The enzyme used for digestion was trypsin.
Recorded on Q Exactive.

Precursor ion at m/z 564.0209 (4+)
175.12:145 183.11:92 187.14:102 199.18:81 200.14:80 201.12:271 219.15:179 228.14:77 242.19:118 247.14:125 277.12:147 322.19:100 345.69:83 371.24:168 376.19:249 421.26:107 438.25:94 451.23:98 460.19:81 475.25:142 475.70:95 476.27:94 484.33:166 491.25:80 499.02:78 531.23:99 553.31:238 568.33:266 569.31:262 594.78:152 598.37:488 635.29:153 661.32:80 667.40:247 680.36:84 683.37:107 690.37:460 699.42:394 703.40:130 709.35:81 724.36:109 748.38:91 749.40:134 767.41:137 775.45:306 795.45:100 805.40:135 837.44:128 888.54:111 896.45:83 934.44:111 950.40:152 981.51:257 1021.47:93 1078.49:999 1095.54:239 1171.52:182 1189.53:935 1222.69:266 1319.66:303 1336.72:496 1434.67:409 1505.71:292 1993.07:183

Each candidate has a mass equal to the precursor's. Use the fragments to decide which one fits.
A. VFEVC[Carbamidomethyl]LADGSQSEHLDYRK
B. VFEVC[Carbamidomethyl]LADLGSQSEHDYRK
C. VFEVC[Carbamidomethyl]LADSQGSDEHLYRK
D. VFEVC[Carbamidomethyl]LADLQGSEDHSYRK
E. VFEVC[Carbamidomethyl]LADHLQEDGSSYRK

Answer: D, VFEVC[Carbamidomethyl]LADLQGSEDHSYRK. In terms of matched b and y ions, the counts are 10 for A, 9 for B, 10 for C, 14 for D and 10 for E.

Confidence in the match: confident, 99%
Explained peaks: 1078.49 y9, 1189.53 y10-NH3, 690.37 y5, 1434.67 y12, 1505.71 y13, 376.19 b3, 553.31 y4, 219.15 a2, 635.29 b5, 594.78 y10-H2O 2+, 277.12 int FE, 475.25 b4, 805.40 y6, 247.14 b2, 934.44 b8, 1021.47 y8, 748.38 b6, 345.69 y5 2+, 460.19 int C[Carbamidomethyl]LAD